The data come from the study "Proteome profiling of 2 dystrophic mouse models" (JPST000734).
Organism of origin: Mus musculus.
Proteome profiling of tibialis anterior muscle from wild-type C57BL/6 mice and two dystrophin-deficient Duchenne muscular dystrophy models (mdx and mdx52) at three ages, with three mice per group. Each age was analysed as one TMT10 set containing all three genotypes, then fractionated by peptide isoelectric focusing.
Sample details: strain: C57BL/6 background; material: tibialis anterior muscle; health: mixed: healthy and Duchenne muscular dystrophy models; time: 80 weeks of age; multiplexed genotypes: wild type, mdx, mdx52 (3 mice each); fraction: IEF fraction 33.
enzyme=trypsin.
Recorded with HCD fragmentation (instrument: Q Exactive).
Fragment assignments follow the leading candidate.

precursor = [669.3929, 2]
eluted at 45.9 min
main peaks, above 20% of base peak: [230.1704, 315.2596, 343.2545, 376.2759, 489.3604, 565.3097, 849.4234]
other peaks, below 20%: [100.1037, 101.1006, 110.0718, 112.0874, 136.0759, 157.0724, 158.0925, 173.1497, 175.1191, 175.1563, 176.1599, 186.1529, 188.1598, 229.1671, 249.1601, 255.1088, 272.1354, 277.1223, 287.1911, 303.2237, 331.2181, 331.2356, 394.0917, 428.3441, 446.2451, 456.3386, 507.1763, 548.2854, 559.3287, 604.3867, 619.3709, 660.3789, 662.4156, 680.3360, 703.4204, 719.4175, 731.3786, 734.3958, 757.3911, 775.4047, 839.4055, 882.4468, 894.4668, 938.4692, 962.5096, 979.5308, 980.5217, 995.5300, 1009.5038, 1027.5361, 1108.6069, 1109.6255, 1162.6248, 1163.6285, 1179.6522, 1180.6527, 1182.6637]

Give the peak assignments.
mz,ion
376.2759,y1
489.3604,y2
604.3867,y3
719.4175,y4
882.4468,y5
995.5300,y6
343.2545,b1
456.3386,b2
619.3709,b3
734.3958,b4
849.4234,b5
962.5096,b6
315.2596,a1
428.3441,a2
277.1223,int. LM(+31.99)
394.0917,int. M(+31.99)DD
507.1763,int. LM(+31.99)DD
230.1704,intact tag

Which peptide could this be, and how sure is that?
(+229.16)-LLM(+31.99)DDLK(+229.16) [0.90]

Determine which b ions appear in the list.
b1, b2, b3, b4, b5 and b6.

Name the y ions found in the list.
y1, y2, y3, y4, y5 and y6.

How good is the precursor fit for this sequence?
Computed m/z 669.3912, giving +2.6 ppm error.